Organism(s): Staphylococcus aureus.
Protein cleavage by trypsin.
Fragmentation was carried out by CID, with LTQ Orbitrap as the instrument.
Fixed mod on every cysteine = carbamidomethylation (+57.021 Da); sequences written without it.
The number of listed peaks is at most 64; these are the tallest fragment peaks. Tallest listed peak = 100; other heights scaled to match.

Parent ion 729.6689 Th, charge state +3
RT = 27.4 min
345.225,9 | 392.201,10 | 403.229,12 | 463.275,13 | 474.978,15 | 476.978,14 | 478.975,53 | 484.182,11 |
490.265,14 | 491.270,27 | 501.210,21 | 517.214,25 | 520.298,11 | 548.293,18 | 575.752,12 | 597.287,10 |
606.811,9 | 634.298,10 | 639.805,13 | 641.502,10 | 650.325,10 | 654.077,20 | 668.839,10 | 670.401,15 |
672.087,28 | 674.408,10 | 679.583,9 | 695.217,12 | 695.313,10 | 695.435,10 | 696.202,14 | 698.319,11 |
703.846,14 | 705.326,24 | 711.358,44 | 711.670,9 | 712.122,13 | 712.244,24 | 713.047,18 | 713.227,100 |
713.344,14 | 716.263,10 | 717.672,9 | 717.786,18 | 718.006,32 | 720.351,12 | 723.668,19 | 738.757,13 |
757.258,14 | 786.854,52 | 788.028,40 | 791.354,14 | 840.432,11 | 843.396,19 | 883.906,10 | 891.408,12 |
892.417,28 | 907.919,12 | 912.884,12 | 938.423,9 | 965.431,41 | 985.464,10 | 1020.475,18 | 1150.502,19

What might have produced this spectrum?
EKDEIYMKPDFSDEDGIR
Conf.: high

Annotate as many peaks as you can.
345.23 → y3
575.75 → y10^2
597.29 → b5-18
639.81 → y11^2
705.33 → y12^2
723.67 → p-18^3
786.85 → y13^2
791.35 → y7
843.40 → y14^2
907.92 → y15^2
912.88 → b15-18^2
938.42 → y8
965.43 → y16^2
1020.48 → b8-17
1150.50 → y10

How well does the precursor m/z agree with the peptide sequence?
The error is +0.5 ppm relative to the theoretical m/z of 729.6685.

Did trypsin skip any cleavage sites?
Yes, 1: after K2.

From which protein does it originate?
ABC transporter ATP-binding protein (yheS_1, A0A2S6DH91), residues 98 to 115; the same sequence is also encoded elsewhere (other genes: 7).

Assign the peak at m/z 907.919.
m/z 907.919, ion y15^2, the last 15 residues (EIYMKPDFSDEDGIR), charge 2+.